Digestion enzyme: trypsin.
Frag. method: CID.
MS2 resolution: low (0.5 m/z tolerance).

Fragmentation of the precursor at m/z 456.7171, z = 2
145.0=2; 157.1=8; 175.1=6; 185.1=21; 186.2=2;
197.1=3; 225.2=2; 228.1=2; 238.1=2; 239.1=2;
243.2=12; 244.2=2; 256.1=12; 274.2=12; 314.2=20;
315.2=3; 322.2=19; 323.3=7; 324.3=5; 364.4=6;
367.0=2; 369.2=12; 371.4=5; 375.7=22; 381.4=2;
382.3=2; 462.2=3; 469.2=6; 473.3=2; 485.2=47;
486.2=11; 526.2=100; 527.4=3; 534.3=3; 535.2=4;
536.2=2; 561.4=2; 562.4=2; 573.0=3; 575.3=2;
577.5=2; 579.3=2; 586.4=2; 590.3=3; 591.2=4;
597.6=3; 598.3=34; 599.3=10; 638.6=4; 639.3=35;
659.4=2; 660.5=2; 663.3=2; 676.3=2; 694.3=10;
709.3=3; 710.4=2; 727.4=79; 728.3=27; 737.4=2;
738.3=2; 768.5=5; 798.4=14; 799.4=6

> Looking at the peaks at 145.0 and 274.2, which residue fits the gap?
gap=129.2; residue=glutamate (E); residue mass=129.0

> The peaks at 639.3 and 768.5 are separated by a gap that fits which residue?
A residue mass of 129.0, that of glutamate (E), matches the observed gap of 129.2.

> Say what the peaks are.
b2 at 145.0, y1-H2O at 157.1, y1 at 175.1, b3-H2O at 256.1, b3 at 274.2, y2 at 322.2, b4-H2O at 369.2, y6-H2O 2+ at 375.7, y3 at 469.2, y4 at 526.2, y4 M+1 at 527.4, b6 at 591.2, y5 at 639.3, b7 at 738.3, y6 at 768.5

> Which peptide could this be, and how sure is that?
* GSELGM[Oxidation]FR	99%

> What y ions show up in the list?
y1, y2, y3, y4, y5 and y6.

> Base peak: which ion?
m/z 526.2 is labelled y4, which refers to the last 4 residues (GMFR), charge 1+.

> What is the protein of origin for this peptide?
phosphatidylserine decarboxylase (B9G79_09780, A0A1Z3N8P4, Bdellovibrio bacteriovorus), residues 245 to 252 (shared; other genes: 3).

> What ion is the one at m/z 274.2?
mz=274.2; ion=b3; description=the first 3 residues (GSE), charge 1+